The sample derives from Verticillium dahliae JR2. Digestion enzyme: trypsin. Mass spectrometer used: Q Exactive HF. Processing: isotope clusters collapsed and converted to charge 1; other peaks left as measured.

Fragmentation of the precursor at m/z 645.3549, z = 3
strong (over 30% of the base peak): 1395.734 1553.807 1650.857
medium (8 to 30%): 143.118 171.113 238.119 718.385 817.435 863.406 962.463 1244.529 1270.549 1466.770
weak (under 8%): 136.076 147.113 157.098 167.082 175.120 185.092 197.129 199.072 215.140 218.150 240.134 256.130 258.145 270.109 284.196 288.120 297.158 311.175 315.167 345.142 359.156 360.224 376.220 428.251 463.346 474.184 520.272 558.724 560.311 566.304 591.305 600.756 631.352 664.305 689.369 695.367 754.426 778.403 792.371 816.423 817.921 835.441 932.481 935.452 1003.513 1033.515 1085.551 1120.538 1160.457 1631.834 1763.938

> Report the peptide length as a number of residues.
21 residues in total.

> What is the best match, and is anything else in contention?
GILPSAPGRPTAPQAGSGTAK (99%)

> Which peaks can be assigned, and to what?
* 1650.857 = y18
* 1395.734 = y15
* 1553.807 = y17
* 143.118 = a2
* 1466.770 = y16
* 171.113 = b2
* 238.119 = int PSA-H2O
* 167.082 = int PS-H2O
* 185.092 = int PS
* 591.305 = y7
* 157.098 = int PS-CO
* 256.130 = int PSA
* 218.150 = y2
* 284.196 = b3
* 147.113 = y1
* 520.272 = y6
* 1085.551 = y12
* 376.220 = y4
* 566.304 = int PSAPGR
* 816.423 = y9
* 1763.938 = y19
* 689.369 = y15-H2O 2+
* 297.158 = int APQ

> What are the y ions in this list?
y1, y2, y4, y6, y7, y9, y12, y15, y16, y17, y18 and y19.

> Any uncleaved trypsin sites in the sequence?
No missed sites.

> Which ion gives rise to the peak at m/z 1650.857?
The peak at m/z 1650.857 is assigned to y18, which represents the last 18 residues (PSAPGRPTAPQAGSGTAK), charge 1+.